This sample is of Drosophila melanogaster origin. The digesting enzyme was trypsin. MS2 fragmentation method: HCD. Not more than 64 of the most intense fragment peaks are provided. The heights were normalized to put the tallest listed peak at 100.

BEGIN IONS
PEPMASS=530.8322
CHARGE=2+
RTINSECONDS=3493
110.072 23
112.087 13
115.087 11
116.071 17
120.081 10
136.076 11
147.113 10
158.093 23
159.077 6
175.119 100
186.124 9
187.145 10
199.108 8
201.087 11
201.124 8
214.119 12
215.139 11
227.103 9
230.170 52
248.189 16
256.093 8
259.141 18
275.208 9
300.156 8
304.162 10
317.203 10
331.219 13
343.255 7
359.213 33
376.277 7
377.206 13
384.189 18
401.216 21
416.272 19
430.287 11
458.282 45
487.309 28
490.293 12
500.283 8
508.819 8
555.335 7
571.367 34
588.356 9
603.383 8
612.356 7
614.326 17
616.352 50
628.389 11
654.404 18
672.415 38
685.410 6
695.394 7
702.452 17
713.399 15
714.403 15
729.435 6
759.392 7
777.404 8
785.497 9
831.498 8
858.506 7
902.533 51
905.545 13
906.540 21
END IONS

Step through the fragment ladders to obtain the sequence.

The precursor ion (m/z 530.8322, charge 2+) has a neutral mass of 1059.650 Da.

The y series goes from the C-terminus, and its starting value is water plus a proton (19.018):
y1 175.119: +156.101 = R
y 603.383: +428.264 = a gap that this step does not resolve
y 702.452: +99.069 = V
Delta mass, final y ion to intact peptide (MH+): 358.21 = E with the terminal +229.16

b series from the N-terminal end, starting value H+ (1.007):
b1 359.213: +358.206 = E with the terminal +229.16
b2 458.282: +99.069 = V
b3 571.367: +113.085 = L/I
b4 672.415: +101.048 = T
b5 785.497: +113.082 = L/I
The gap from the last b ion to the whole peptide (MH+, less water) is 257.15, which corresponds to perhaps R + T (order unknown)

The complement of y 175.119 lies 101.05 from b 785.497: T

We match the spectrum to (tmt)-EVITLTR, calculated mass 1059.649 Da. The mass differences alone cannot distinguish L from I.

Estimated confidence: secure
Assigned peaks: imm R-NH3 = 112.087, y1-NH3 = 158.093, y1 = 175.119, tag ion = 230.170, y2-NH3 = 259.141, a1 = 331.219, b1 = 359.213, a2 = 430.287, b2 = 458.282, b3 = 571.367, y5 = 603.383, b4-H2O = 654.404, b4 = 672.415, y6 = 702.452, b5 = 785.497